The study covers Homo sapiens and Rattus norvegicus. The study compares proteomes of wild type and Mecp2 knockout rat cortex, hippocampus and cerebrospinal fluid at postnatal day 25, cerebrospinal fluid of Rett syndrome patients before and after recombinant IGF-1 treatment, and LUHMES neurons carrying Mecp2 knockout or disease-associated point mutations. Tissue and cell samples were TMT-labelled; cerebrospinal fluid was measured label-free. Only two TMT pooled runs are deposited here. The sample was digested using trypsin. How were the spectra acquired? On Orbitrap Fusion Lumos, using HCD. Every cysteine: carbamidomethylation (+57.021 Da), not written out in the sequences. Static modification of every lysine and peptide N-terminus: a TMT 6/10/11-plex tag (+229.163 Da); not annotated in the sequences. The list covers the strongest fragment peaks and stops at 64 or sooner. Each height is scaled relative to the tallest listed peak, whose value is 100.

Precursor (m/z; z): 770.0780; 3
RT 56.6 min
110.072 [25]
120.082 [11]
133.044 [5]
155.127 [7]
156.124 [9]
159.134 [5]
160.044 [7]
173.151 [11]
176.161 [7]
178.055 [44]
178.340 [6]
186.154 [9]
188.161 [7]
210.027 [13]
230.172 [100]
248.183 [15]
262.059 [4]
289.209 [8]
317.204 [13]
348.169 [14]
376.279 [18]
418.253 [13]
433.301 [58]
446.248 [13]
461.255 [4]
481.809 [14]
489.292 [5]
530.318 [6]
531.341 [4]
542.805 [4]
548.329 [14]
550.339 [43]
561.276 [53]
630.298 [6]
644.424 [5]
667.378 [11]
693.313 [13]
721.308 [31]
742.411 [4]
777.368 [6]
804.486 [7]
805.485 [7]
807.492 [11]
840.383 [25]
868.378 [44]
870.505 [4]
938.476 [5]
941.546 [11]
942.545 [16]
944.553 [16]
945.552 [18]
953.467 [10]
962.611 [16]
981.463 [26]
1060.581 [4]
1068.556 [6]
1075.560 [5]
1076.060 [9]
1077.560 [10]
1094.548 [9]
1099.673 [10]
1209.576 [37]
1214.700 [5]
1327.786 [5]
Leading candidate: SEDCFILDHGKDGK
How sure: 99%
Modifications: only the fixed ones; Calculated mass: 2307.2138 Da; Error: -0.7 ppm; Intensity explained: 67%; Backbone bonds with an ion: 12 of 13; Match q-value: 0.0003
Assigned peaks: {"230.172": "cleaved tag", "433.301": "y2", "561.276": "b3", "868.378": "b5", "550.339": "y6++", "1209.576": "b8", "721.308": "b4", "981.463": "b6", "840.383": "a5", "110.072": "immonium H", "376.279": "y1", "962.611": "y5", "548.329": "y3", "481.809": "y5++", "418.253": "a2", "317.204": "b1", "446.248": "b2", "693.313": "a4", "667.378": "int(DHGK)", "120.082": "immonium F", "1099.673": "y6", "953.467": "a6", "1094.548": "b7", "289.209": "a1", "530.318": "y3-H2O", "1214.700": "y7", "133.044": "immonium C(cam)", "1327.786": "y8", "938.476": "b12++"}